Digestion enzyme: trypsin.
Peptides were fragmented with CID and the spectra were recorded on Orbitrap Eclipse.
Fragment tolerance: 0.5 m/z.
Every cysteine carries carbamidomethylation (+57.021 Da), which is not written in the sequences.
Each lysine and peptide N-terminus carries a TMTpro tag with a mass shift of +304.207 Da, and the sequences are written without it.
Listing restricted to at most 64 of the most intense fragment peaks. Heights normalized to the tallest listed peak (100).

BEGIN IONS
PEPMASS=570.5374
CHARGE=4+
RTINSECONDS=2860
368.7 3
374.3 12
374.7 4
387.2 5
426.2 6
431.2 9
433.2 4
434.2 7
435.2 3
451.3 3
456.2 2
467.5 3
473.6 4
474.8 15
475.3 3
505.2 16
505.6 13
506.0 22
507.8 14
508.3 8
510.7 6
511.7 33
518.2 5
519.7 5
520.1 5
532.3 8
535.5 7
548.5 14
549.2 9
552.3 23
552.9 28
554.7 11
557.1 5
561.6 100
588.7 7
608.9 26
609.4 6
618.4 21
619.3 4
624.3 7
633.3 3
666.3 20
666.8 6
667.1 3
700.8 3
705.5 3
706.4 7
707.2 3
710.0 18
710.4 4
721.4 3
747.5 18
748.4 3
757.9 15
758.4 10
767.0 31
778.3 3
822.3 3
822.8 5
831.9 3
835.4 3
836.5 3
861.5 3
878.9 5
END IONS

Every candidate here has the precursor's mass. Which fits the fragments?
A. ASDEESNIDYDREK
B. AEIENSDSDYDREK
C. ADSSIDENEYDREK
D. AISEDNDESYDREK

AEIENSDSDYDREK, candidate B.

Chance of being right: 99%
Interpreted peaks:
511.7 → y10^3
767.0 → y10^2
608.9 → y7^2
618.4 → b3
666.3 → y8^2
710.0 → y9^2
747.5 → b4
505.2 → b2
507.8 → y5^2
554.7 → y11^3
619.3 → b3+i
748.4 → b4+i
451.3 → y1
861.5 → b5